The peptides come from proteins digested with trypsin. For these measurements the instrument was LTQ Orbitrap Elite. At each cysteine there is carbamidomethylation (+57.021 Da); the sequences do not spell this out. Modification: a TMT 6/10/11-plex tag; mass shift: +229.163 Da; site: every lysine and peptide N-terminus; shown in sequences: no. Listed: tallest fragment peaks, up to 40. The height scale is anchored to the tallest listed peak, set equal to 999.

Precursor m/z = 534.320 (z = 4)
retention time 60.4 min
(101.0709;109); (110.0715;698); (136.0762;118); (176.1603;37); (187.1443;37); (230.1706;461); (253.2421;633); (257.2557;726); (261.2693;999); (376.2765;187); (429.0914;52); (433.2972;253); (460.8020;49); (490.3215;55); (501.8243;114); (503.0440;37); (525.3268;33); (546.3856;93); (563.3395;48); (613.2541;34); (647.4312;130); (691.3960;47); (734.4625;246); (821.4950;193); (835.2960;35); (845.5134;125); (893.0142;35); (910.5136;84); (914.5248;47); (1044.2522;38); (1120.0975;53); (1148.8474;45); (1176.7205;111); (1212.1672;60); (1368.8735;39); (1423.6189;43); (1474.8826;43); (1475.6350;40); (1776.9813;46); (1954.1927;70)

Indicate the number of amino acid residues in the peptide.
13 residues in total.

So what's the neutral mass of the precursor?
2133.251 Da, which is the difference m/z − 1.00728 multiplied by 4.

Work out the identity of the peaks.
101.0709 imm Q, 110.0715 imm H, 136.0762 imm Y, 230.1706 cleaved tag, 376.2765 y1, 433.2972 y2, 460.8020 b4^2, 546.3856 y3, 647.4312 y4, 734.4625 y5, 821.4950 y6, 1176.7205 b6

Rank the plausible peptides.
1) KVAYQQHSSTLGK 0.99

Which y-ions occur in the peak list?
y1, y2, y3, y4, y5 and y6.